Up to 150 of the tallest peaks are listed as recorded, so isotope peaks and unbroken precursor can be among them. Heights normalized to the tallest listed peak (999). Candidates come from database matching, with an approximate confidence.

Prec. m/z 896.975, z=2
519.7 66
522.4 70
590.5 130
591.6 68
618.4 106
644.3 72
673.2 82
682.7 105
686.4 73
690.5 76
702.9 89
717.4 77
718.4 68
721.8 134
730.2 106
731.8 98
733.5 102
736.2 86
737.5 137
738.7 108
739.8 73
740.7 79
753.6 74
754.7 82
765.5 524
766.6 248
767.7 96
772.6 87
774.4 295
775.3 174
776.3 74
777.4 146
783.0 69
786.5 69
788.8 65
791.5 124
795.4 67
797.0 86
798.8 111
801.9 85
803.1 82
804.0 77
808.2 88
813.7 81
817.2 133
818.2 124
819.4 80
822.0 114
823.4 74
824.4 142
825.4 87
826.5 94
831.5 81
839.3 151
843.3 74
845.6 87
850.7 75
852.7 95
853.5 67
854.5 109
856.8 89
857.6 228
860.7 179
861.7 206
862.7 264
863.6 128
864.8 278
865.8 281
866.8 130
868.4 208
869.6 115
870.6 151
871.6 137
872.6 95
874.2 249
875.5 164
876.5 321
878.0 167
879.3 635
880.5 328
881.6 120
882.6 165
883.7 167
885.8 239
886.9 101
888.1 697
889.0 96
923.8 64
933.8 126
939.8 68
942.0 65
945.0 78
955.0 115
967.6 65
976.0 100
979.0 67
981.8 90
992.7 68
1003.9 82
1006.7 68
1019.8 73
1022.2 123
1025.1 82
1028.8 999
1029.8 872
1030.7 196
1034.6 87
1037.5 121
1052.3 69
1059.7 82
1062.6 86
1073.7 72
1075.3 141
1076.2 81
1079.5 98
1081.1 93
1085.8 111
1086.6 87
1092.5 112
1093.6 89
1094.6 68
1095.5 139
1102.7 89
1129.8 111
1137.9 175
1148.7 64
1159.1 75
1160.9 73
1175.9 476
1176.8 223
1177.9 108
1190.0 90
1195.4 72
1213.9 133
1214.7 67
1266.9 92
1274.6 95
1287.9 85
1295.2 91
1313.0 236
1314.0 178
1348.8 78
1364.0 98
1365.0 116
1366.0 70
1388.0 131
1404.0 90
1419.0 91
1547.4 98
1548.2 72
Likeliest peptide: FVYAHFPINANISATK
Estimated confidence: 99%
Mods: none; Molecular formula: C85H125N21O22; Explained intensity: 21%; Cleavages seen: 5 of 15; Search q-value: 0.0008; Protein: Large ribosomal subunit protein uL6 alpha-beta domain-containing protein (SELMODRAFT_158459, D8SQ71); Species: Selaginella moellendorffii; Observed mass: 1791.935 Da; Residues the ladder does not order: F1-A4, I8-A10, N11-K16
Explained peaks: y10 1028.8 | y11 1175.9 | y12 1313.0 | b6 765.5 | b7 862.7 | b10 1160.9 | a5 590.5 | a6 737.5 | prec-H2O 2+ 888.1 | b6 M+1 766.6 | b7 M+1 863.6 | y11 M+1 1176.8 | y12 M+1 1314.0

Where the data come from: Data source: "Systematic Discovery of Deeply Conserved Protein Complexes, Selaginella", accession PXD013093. The sample material stems from Selaginella moellendorffii. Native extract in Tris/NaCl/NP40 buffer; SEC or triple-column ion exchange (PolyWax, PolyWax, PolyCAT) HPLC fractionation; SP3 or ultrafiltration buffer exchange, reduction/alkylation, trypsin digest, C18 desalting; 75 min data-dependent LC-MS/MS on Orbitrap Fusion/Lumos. Proteins were proteolysed with trypsin. Acquired on Orbitrap Fusion Lumos. The fragment scans are low resolution (about ±0.5 m/z).